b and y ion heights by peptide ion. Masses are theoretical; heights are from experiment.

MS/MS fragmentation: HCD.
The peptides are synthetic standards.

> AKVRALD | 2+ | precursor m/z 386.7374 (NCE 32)
134.045,6[y1] 200.139,5[b2] 247.129,2[y2] 263.677,1[b5(2+)] 299.208,1[b3]
320.219,3[b6(2+)] 351.219,9[y6(2+)] 455.309,3[b4] 474.267,15[y4] 526.346,3[b5]
573.336,100[y5] 639.430,1[b6] 701.430,11[y6]

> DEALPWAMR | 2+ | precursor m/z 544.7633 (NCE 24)
245.077,24[b2] 316.114,64[b3] 330.668,10[y5(2+)] 377.197,1[y3] 387.210,3[y6(2+)]
429.198,11[b4] 563.276,2[y4] 660.329,100[y5] 773.413,9[y6] 844.450,14[y7]

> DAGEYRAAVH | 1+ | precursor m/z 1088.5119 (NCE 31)
156.077,9[y1] 255.145,7[y2] 373.135,8[b4] 397.219,10[y4] 692.300,13[b6]
716.384,45[y6] 834.374,6[b8] 933.442,22[b9] 973.485,100[y9]

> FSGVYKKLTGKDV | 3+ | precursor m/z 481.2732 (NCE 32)
118.086,5[y1] 233.113,10[y2] 235.108,24[b2] 292.129,5[b3] 361.208,6[y3]
380.732,3[y7(2+)] 391.198,2[b4] 418.230,11[y4] 444.779,5[y8(2+)] 462.271,2[b8(2+)]
519.277,17[y5] 526.311,28[y9(2+)] 575.845,6[y10(2+)] 604.356,63[y11(2+)] 605.353,12[b11(2+)]
632.361,12[y6] 647.872,100[y12(2+)] 662.867,3[b12(2+)] 760.456,16[y7] 810.451,1[b7]
888.551,9[y8] 1051.615,8[y9]

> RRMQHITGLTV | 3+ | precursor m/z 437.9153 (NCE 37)
110.071,19[H immonium] 118.086,45[y1] 219.134,27[y2] 286.658,5[b4(2+)] 355.187,48[b5(2+)]
411.729,15[b6(2+)] 462.253,17[b7(2+)] 490.764,100[b8(2+)] 547.306,11[b9(2+)] 572.309,7[b4]
709.367,10[b5] 980.521,4[b8]

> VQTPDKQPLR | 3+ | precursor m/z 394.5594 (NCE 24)
175.119,7[y1] 193.132,4[y3(2+)] 228.134,23[b2] 288.203,2[y2] 321.208,5[y5(2+)]
329.182,4[b3] 378.722,4[y6(2+)] 385.256,46[y3] 427.248,43[y7(2+)] 477.772,100[y8(2+)]
513.314,12[y4] 541.801,18[y9(2+)] 641.409,6[y5] 669.357,1[b6] 756.436,6[y6]
853.489,9[y7]

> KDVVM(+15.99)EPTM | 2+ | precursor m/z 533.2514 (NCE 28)
150.058,91[y1] 244.129,14[b2] 251.106,34[y2] 295.154,4[b5(2+)] 343.198,30[b3]
348.159,76[y3] 359.676,8[b6(2+)] 408.202,11[b7(2+)] 442.266,40[b4] 458.726,29[b8(2+)]
477.201,9[y4] 589.301,29[b5] 624.237,12[y5] 718.344,100[b6] 723.305,5[y6]
815.397,9[b7] 916.444,65[b8]

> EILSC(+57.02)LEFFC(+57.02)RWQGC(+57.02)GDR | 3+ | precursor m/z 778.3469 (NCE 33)
175.119,38[y1] 243.134,34[b2] 347.167,3[y3] 356.218,3[b3] 517.733,5[y8(2+)]
564.219,13[y5] 597.748,10[y9(2+)] 671.282,20[y10(2+)] 692.278,6[y6] 744.817,49[y11(2+)]
809.338,47[y12(2+)] 865.880,42[y13(2+)] 878.357,7[y7] 945.895,49[y14(2+)] 989.411,100[y15(2+)]
1045.953,66[y16(2+)] 1102.495,2[y17(2+)]